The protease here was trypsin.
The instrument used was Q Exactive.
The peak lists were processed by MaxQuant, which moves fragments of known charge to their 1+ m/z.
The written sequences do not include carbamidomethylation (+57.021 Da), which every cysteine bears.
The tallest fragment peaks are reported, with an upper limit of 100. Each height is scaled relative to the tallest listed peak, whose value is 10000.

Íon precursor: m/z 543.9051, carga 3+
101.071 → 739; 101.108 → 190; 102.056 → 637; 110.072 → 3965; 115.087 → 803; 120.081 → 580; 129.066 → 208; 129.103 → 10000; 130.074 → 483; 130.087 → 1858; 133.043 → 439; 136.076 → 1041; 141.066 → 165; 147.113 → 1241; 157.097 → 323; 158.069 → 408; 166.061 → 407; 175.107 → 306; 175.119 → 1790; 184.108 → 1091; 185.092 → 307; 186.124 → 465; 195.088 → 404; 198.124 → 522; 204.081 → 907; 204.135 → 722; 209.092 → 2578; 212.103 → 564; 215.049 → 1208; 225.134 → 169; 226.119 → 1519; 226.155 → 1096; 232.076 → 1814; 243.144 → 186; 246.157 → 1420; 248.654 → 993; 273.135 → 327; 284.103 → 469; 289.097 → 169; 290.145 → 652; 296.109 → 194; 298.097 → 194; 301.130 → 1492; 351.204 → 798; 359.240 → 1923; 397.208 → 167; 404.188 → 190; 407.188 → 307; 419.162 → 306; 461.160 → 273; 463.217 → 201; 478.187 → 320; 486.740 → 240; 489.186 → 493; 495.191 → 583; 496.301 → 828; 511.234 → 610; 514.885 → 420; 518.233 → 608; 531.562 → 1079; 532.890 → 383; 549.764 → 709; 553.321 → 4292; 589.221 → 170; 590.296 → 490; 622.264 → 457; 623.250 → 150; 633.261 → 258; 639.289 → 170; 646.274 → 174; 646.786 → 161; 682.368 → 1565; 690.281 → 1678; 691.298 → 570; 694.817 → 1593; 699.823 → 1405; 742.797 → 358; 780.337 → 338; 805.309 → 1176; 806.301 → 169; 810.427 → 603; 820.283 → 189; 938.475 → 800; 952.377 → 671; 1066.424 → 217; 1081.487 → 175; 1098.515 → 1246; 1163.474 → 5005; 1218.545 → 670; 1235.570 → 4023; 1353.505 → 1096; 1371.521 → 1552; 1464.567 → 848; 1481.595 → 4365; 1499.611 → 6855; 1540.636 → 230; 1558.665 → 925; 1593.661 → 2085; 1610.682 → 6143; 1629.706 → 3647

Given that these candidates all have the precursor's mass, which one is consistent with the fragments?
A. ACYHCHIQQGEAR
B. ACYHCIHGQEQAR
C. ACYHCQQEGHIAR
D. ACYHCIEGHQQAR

Answer C: ACYHCQQEGHIAR. Matched b and y ions by option: 9 for A, 10 for B, 16 for C and 10 for D.

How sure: firm
Fragment ions:
175.12 → y1
246.16 → y2
359.24 → y3
496.30 → y4
248.65 → y4 2+
553.32 → y5
682.37 → y6
810.43 → y7
938.48 → y8
1098.52 → y9
549.76 → y9 2+
1235.57 → y10
699.82 → y11 2+
1558.67 → y12
232.08 → b2
820.28 → b6
397.21 → y7-NH3 2+
1081.49 → y9-NH3
1218.55 → y10-NH3
204.08 → a2
1629.71 → precursor
461.16 → internal-CYH
589.22 → internal-YHCQ
101.07 → immonium Q
102.06 → immonium E
110.07 → immonium H
133.04 → immonium C(cam)
136.08 → immonium Y